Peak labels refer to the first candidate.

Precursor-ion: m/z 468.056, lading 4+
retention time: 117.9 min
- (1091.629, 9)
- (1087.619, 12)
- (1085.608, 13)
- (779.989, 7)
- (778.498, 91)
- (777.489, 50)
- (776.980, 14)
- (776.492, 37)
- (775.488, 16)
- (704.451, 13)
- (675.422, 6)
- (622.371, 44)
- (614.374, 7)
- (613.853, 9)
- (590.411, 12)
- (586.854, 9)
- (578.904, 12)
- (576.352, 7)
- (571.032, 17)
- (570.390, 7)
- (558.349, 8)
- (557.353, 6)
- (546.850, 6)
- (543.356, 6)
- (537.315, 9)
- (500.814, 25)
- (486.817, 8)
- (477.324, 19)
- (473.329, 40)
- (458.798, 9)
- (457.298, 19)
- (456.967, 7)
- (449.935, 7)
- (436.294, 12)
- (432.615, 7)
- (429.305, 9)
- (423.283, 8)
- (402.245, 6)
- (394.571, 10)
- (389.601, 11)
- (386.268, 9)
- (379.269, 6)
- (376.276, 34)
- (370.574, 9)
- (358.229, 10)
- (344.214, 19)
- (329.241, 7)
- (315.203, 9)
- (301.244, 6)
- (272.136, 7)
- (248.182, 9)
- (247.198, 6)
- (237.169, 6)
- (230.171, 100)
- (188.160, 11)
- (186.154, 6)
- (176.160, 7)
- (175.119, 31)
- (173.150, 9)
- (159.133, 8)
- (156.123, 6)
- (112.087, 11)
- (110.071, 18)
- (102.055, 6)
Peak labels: [(230.171, "intact tag"), (473.329, "y2"), (376.276, "y1"), (432.615, "b5+++"), (557.353, "y3-NH3"), (675.422, "y4"), (237.169, "y2++")]
Proposed peptides:
  [TMT6plex]-K[TMT6plex]K[TMT6plex]SYTTPK[TMT6plex] - 0.90
Molecular formula: C75[13C]16H153N15[15N]4O21; Source protein: Ubiquitin-ribosomal protein eS31 fusion protein (Rps27a, P62983); Organism: Mus musculus; Precursor neutral mass: 1868.195 Da

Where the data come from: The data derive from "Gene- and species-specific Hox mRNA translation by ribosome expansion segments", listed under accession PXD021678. Sampled organism(s): Mus musculus. The study asks how a stem-loop in the 5' UTR of mouse Hoxa9 mRNA recruits ribosomes through rRNA expansion segment ES9S. RNA-protein complexes were pulled down with 4xS1m-aptamer fusion RNAs (Hoxa9 elements P3 and P4 in C3H/10T1/2 cell lysate; Hoxa9 IRES180 and an unrelated viral IRES in E11.5 embryo lysate) against an aptamer-only control, and quantified by TMT 6plex. 4xS1m aptamer RNA affinity pulldown from cryomilled lysates, RNase A elution, reduction/alkylation, trypsin digestion, C18 desalting, TMT 6plex labelling; nano-UPLC C18 180 min gradient, Orbitrap Elite data-dependent top-15 HCD. Conditions of this sample: strain: C3H/10T1/2; material: cell lysate; extract: 4xS1m aptamer RNA pulldown, RNase A eluate. The proteins were cleaved with trypsin. Spectra were recorded on LTQ Orbitrap Elite using HCD fragmentation.